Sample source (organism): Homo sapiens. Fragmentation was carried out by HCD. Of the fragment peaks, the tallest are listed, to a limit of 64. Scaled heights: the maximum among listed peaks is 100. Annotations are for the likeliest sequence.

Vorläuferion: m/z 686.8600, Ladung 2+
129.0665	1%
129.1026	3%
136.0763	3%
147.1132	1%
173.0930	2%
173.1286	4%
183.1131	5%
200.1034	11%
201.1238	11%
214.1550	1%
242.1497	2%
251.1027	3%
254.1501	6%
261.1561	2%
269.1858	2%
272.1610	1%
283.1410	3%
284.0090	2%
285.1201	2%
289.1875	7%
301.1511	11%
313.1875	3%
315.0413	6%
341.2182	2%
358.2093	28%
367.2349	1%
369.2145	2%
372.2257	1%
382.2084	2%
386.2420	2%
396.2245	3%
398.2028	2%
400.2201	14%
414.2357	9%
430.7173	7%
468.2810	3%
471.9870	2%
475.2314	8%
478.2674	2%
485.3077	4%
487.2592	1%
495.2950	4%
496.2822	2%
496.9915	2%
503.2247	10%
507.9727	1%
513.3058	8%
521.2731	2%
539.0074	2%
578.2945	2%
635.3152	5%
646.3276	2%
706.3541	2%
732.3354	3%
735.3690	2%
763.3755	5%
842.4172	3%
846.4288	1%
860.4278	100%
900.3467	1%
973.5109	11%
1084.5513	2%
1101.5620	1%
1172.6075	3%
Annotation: 129.0665 is GA internal; 129.1026 is y1-H2O; 136.0763 is imm Y; 147.1132 is y1; 173.0930 is TA internal; 173.1286 is a2; 183.1131 is b2-H2O; 200.1034 is AQ internal; 201.1238 is b2; 214.1550 is QL-CO internal; 242.1497 is QL internal; 254.1501 is b3-H2O; 261.1561 is y3; 272.1610 is b3; 283.1410 is PGAG internal; 301.1511 is TAQ internal; 313.1875 is AQL internal; 358.2093 is y4; 372.2257 is a4; 382.2084 is b4-H2O; 396.2245 is QLPG internal; 400.2201 is b4; 414.2357 is TAQL internal; 430.7173 is y10++; 485.3077 is a5; 487.2592 is y11++; 495.2950 is b5-H2O; 496.2822 is b5-NH3; 503.2247 is PGAGGY internal; 513.3058 is b5; 521.2731 is y5; 578.2945 is y6; 635.3152 is y7; 706.3541 is y8; 763.3755 is y9; 860.4278 is y10; 973.5109 is y11; 1084.5513 is y12-NH3; 1101.5620 is y12; 1172.6075 is y13
Peptide: VTAQLPGAGGYPGGK, 90%
Modified residues: none | Monoisotopic mass: 1371.7147 Da | Precursor mass error: -6.7 ppm | Intensity explained: 83% | Cleavages seen: 12 of 14 | Source protein: Meiotic recombination protein DMC1/LIM15 homolog (DMC1, Q14565) | Residues: 141-155 | Precursor neutral mass: 1371.705 Da | Order taken from the database: V1-T2